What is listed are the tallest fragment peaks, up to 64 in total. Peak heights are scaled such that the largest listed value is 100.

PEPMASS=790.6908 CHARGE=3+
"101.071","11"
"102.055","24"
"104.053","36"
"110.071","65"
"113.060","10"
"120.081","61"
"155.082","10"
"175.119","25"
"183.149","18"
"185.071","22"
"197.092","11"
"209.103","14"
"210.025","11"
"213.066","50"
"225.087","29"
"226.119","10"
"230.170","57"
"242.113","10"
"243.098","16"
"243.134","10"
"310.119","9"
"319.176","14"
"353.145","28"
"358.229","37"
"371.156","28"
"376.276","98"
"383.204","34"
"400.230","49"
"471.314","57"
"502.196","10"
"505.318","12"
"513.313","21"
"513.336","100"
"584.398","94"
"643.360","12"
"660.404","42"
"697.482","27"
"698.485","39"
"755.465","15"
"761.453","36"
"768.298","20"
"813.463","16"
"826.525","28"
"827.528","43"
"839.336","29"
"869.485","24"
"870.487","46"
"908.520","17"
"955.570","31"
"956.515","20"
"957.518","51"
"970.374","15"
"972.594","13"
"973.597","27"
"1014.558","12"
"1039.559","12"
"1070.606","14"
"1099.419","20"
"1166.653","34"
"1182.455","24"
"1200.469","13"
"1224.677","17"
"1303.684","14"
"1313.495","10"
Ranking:
1. [Acetyl]-P[Oxidation]SQMEHAMETMMFTFHK[TMT6plex]: 0.85
2. [Acetyl]-PSQM[Oxidation]EHAMETMMFTFHK[TMT6plex]: 0.15
PTMs: acetylation on the N-terminus, oxidation on P1 and a TMT 6/10/11-plex tag on K17
Intensity explained: 44%
Backbone bonds with an ion: 14 of 16
Neutral mass: 2369.051 Da
Matched peaks for the leading candidate: y2 at 513.34, y1 at 376.28, H immonium at 110.07, F immonium at 120.08, intact tag at 230.17, y3 at 660.40, y4 at 761.45, M immonium at 104.05, b2-H2O at 225.09, b7 at 839.34, b3 at 371.16, b3-H2O at 353.15, b10-H2O at 1182.46, E immonium at 102.06, b9 at 1099.42, b6 at 768.30, y5 at 908.52, b2 at 243.10, b8 at 970.37, b10 at 1200.47, y6 at 1039.56, Q immonium at 101.07, b4 at 502.20, b11-H2O at 1313.50

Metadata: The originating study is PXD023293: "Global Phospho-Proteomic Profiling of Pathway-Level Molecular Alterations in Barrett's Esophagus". Derived from Homo sapiens. Conditions of this sample: material: esophageal biopsy; multiplexed: Barrett's esophagus, paired adjacent normal and non-Barrett's control biopsies. Digestion: trypsin. The mass spectrometer used for acquisition was Q Exactive HF-X. Processing: isotope clusters collapsed and converted to charge 1; other peaks left as measured.